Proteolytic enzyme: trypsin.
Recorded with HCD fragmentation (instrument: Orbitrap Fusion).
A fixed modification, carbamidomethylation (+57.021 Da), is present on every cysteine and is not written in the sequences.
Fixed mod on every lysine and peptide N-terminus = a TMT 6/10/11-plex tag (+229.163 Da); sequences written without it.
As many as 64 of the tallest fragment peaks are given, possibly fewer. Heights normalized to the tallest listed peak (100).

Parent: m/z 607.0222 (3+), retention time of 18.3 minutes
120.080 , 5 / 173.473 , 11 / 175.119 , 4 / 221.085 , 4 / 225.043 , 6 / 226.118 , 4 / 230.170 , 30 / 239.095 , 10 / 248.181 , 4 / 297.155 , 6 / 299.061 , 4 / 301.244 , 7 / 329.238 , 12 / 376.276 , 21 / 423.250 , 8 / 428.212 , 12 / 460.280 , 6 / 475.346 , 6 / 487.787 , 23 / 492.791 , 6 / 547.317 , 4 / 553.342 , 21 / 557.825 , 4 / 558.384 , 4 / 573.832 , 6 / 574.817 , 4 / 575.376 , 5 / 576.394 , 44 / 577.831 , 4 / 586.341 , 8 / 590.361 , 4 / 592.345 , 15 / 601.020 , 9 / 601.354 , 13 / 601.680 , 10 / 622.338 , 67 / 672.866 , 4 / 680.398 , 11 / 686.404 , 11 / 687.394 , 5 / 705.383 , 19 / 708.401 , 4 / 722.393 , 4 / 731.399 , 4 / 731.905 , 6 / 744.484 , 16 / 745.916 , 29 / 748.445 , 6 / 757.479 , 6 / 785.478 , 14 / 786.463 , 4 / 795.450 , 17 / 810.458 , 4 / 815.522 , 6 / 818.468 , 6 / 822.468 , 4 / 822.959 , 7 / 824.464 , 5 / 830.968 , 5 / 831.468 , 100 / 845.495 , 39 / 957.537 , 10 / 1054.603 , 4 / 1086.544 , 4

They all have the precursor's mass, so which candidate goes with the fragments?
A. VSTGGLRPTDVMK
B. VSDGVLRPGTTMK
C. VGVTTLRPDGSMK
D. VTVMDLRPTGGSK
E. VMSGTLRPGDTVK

Option: E; peptide: VMSGTLRPGDTVK. Tally of matched b and y ions: 5 for A, 5 for B, 4 for C, 4 for D and 17 for E.

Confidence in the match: confident
Fragment matches: y1 (376.276), y2 (475.346), y3 (576.394), y5 (748.445), y6 (845.495), y6++ (423.250), y11++ (680.398), y12++ (745.916), b1 (329.238), b2 (460.280), b3 (547.317), b5 (705.383), b6 (818.468), b7++ (487.787), b10++ (622.338), b11++ (672.866), b12++ (722.393), y3-H2O (558.384), y7-NH3++ (492.791), b7-NH3 (957.537), b8-NH3 (1054.603), a1 (301.244), precursor-H2O+++ (601.020), precursor-NH3+++ (601.354), cleaved tag (230.170)